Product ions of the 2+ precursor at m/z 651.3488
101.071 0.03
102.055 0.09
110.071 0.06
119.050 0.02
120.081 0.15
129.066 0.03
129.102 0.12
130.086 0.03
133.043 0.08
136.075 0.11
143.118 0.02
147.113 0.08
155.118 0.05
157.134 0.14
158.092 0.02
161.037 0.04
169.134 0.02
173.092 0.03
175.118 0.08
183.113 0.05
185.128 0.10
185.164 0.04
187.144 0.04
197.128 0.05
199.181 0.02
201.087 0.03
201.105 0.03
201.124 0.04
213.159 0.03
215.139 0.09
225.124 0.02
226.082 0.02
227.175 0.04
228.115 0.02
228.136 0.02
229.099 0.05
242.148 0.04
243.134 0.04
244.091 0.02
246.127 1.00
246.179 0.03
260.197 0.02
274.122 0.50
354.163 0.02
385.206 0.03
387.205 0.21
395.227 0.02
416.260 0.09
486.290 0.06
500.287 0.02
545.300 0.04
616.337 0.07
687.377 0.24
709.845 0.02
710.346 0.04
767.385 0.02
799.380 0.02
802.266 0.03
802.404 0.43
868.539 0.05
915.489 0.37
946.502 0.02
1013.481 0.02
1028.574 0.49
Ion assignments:
175.118,y1
416.260,y4
545.300,y5
616.337,y6
687.377,y7
802.404,y8
915.489,y9
1028.574,y10
274.122,b2
387.205,b3
500.287,b4
158.092,y1-NH3
133.043,a1
246.127,a2
157.134,int(LA-CO)
173.092,int(AE-CO)
185.128,int(LA)
199.181,int(IL-CO)
201.087,int(AE)
227.175,int(IL)
242.148,int(GLA)
102.055,imm. E
Peptide: C(cam)ILLDAAEGLAR 0.99
Modified residues: carbamidomethylation on C1 | Bond coverage: 8 of 11 | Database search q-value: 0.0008 | Source protein: ATP synthase subunit beta (atpD, E6MDW3) | Species: Pseudoramibacter alactolyticus | Measured neutral mass: 1300.683 Da | Order not shown by the fragments: C1-I2, G9-A11

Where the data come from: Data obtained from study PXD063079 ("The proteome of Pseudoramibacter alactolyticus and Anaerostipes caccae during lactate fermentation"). Species listed for the study: Anaerostipes caccae and Pseudoramibacter alactolyticus. Sample details: material: cells; time: mid-exponential phase. Proteins were digested with trypsin. Run on Q Exactive, fragmented with HCD.